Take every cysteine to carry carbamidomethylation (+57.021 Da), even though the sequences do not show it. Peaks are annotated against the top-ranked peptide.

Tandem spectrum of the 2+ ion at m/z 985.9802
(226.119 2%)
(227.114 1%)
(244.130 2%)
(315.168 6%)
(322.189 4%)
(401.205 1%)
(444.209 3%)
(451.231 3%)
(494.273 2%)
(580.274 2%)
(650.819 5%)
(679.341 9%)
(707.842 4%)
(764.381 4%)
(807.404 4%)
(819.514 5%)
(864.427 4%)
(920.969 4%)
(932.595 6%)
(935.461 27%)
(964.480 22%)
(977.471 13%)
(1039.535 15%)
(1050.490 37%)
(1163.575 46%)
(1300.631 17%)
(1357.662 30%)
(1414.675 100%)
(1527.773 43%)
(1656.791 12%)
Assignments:
y2 +FR	322.189
y3 +E	451.231
y4 +E	580.274
y5 +V	679.341
y6 +Q	807.404
y7 +Q	935.461
y8 +D	1050.490
y9 +L	1163.575
y10 +H	1300.631
y10²⁺	650.819
y11 +G	1357.662
y12 +G	1414.675
y12²⁺	707.842
y13 +L	1527.773
y13²⁺	764.381
y14 +E	1656.791
y15²⁺ +A	864.427
y16²⁺ +L	920.969
b2 +(+43.01)-SL	244.130
b3 +A	315.168
b4 +E	444.209
b2-H2O	226.119
precursor-NH3²⁺	977.471
Proposed peptide: (+43.01)-SLAELGGHLDQQVEEFR [85%]
Modifications: carbamylation on the N-terminus | Formula: C84H131N25O30 | Theoretical neutral mass: 1969.9494 Da | Share of listed intensity explained: 88% | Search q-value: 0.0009 | Protein match: Apolipoprotein A-IV (APOA4, P06727) | Residues: 288-304 | Taxon: Homo sapiens | Precursor neutral mass: 1969.946 Da

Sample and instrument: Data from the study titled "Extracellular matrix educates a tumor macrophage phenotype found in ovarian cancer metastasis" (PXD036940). Sample: Homo sapiens. Recorded for this sample: clinical group: ovarian cancer metastasis; extract: ECM enrichment, urea solubilization, trypsin digest. enzyme=trypsin. Recorded on Q Exactive.